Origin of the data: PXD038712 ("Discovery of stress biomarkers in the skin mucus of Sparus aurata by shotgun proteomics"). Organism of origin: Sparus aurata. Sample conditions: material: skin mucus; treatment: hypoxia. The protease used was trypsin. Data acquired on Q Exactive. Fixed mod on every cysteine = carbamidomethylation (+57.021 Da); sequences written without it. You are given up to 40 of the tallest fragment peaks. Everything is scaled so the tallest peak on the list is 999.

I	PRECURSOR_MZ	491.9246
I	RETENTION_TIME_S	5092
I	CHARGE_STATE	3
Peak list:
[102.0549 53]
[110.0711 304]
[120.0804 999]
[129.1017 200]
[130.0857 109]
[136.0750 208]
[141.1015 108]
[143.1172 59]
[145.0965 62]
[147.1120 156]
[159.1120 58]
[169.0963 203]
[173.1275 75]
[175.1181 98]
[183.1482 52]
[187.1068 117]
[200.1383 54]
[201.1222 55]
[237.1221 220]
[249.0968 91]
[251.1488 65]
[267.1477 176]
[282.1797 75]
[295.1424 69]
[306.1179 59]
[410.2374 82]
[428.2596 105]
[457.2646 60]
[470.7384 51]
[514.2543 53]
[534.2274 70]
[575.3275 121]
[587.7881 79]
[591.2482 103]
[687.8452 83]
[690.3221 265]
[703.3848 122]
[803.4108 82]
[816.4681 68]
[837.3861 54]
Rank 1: VSLFSHLHQYSR - 99%
Formula: C67H100N20O18; Precursor mass error: -0.3 ppm; Matched intensity: 56%; Bond coverage: 8 of 11; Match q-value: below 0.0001; Protein: Translation initiation factor eIF2B subunit delta (EIF2B4, A0A671V5J2); Organism: Sparus aurata; Measured neutral mass: 1472.752 Da; Order taken from the database: H8-S11
Assignments: 120.08 immonium F, 110.07 immonium H, 690.32 y5, 136.08 immonium Y, 169.10 b2-H2O, 187.11 b2, 175.12 y1, 687.85 y11²⁺, 803.41 y6, 587.79 y9²⁺, 282.18 b3-H2O, 173.13 int SL-CO, 251.15 int HL, 159.11 a2, 201.12 int SL, 514.25 y8²⁺, 470.74 y7²⁺